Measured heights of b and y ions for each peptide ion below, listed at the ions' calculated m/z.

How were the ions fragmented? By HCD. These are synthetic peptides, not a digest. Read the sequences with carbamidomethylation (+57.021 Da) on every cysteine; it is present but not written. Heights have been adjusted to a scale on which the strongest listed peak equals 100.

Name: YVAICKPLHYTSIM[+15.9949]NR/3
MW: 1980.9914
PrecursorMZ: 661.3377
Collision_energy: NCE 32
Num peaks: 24
175.119 11 y1
263.139 75 b2
289.162 2 y2
334.176 40 b3
436.197 5 y3
447.260 3 b4
519.245 15 y8²⁺
541.794 3 b9²⁺
549.281 6 y4
624.314 29 y10²⁺
636.313 22 y5
688.361 19 y11²⁺
737.361 32 y6
768.377 52 y12²⁺
824.919 32 y13²⁺
860.437 100 y14²⁺
900.424 34 y7
909.971 9 y15²⁺
945.523 2 b8
1037.483 15 y8
1082.582 3 b9
1150.567 3 y9
1247.620 44 y10
1375.715 2 y11

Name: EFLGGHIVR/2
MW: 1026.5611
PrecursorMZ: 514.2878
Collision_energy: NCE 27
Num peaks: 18
175.119 14 y1
262.669 6 y4²⁺
274.187 13 y2
277.118 48 b2
291.180 5 y5²⁺
319.690 24 y6²⁺
376.232 64 y7²⁺
387.271 12 y3
390.202 5 b3
449.767 20 y8²⁺
524.330 10 y4
581.352 19 y5
638.373 100 y6
641.304 3 b6
751.457 63 y7
754.388 2 b7
853.457 3 b8
898.526 1 y8

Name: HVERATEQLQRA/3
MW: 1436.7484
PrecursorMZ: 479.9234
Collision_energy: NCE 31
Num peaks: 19
237.135 10 b2
246.156 1 y2
261.643 3 b4²⁺
347.685 1 b6²⁺
374.215 5 y3
412.206 5 b7²⁺
476.236 12 b8²⁺
487.299 8 y4
532.778 3 b9²⁺
536.797 6 y9²⁺
593.315 3 b5
596.807 1 b10²⁺
601.318 59 y10²⁺
650.852 100 y11²⁺
744.400 4 y6
823.406 3 b7
845.448 3 y7
916.485 3 y8
951.464 1 b8

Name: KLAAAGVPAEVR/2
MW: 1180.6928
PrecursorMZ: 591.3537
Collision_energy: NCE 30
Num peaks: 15
175.119 9 y1
242.186 1 b2
274.187 18 y2
313.223 35 b3
384.261 30 b4
403.230 1 y3
455.298 15 b5
512.319 5 b6
571.320 67 y5
611.388 20 b7
670.388 9 y6
727.410 77 y7
798.447 78 y8
869.484 100 y9
908.520 3 b10

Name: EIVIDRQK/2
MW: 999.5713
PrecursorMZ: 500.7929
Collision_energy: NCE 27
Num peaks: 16
147.113 6 y1
243.134 60 b2
275.171 3 y2
330.195 14 y5²⁺
342.202 21 b3
379.730 74 y6²⁺
431.272 27 y3
436.272 19 y7²⁺
455.286 1 b4
546.299 40 y4
570.313 4 b5
659.383 79 y5
726.414 3 b6
758.452 100 y6
854.473 8 b7
871.536 1 y7

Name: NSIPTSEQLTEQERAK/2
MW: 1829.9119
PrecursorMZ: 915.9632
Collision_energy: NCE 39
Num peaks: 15
147.113 7 y1
202.082 62 b2
315.166 29 b3
374.251 21 y3
503.294 7 y4
631.352 26 y5
758.884 6 y13²⁺
760.395 15 y6
861.442 54 y7
974.527 26 y8
1102.585 32 y9
1231.628 13 y10
1318.660 30 y11
1419.707 18 y12
1516.760 100 y13

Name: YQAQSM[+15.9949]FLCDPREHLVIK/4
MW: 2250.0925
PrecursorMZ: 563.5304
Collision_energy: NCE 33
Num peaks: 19
147.113 15 y1
260.197 16 y2
292.129 19 b2
331.206 1 y8³⁺
359.265 4 y3
363.166 6 b3
472.349 2 y4
491.225 4 b4
496.306 100 y8²⁺
578.257 4 b5
630.318 2 y15³⁺
633.835 17 y10²⁺
690.377 15 y11²⁺
725.292 5 b6
763.911 20 y12²⁺
837.429 2 y13²⁺
872.361 3 b7
880.945 3 y14²⁺
991.605 7 y8

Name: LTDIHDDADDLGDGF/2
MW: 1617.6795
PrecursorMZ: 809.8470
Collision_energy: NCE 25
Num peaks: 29
166.086 42 y1
215.139 11 b2
223.108 74 y2
330.166 6 b3
338.135 21 y3
395.156 28 y4
443.250 2 b4
498.717 2 b9²⁺
508.240 18 y5
556.231 40 b10²⁺
580.309 13 b5
612.773 14 b11²⁺
623.267 5 y6
641.283 7 b12²⁺
695.336 9 b6
698.797 38 b13²⁺
727.307 25 b14²⁺
738.294 3 y7
810.363 31 b7
881.400 16 b8
996.427 27 b9
1111.454 100 b10
1176.444 3 y11
1224.538 76 b11
1281.559 32 b12
1289.528 2 y12
1396.586 26 b13
1404.555 5 y13
1453.608 10 b14

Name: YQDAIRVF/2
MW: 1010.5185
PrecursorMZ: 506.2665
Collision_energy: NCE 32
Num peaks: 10
166.086 4 y1
292.129 14 b2
374.193 2 b6²⁺
407.156 5 b3
421.256 10 y3
534.340 10 y4
605.377 27 y5
720.404 100 y6
747.378 2 b6
848.462 17 y7

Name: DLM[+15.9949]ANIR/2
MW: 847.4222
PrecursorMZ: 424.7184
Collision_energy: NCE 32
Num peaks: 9
175.119 18 y1
229.118 18 b2
288.203 8 y2
310.663 5 y5²⁺
367.205 3 y6²⁺
376.154 8 b3
402.246 20 y3
473.283 100 y4
620.318 57 y5

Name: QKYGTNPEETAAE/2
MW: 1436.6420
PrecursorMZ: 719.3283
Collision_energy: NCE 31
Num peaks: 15
148.060 64 y1
219.098 100 y2
290.135 11 y3
391.182 10 y4
459.719 9 b8²⁺
524.241 20 b9²⁺
574.765 20 b10²⁺
578.293 5 b5
610.283 17 b11²⁺
692.336 35 b6
746.320 30 y7
918.432 12 b8
1047.474 16 b9
1148.522 11 b10
1219.559 15 b11

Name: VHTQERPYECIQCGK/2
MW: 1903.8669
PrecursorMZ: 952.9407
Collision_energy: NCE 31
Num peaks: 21
204.134 22 y2
237.135 70 b2
338.182 22 b3
364.165 100 y3
492.223 43 y4
650.791 39 b10²⁺
707.333 13 b11²⁺
751.385 35 b6
765.338 26 y6
771.362 48 b12²⁺
834.877 70 y13²⁺
851.377 35 b13²⁺
879.888 22 b14²⁺
903.406 61 y14²⁺
1140.543 17 b9
1154.497 17 y9
1310.598 13 y10
1413.658 48 b11
1541.717 52 b12
1567.699 26 y12
1668.747 30 y13

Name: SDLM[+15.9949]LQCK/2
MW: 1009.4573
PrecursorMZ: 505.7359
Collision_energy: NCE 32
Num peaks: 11
147.113 62 y1
203.066 45 b2
307.143 85 y2
316.150 40 b3
404.706 27 y6²⁺
435.202 49 y3
463.186 30 b4
548.286 100 y4
695.321 73 y5
808.406 36 y6
923.432 7 y7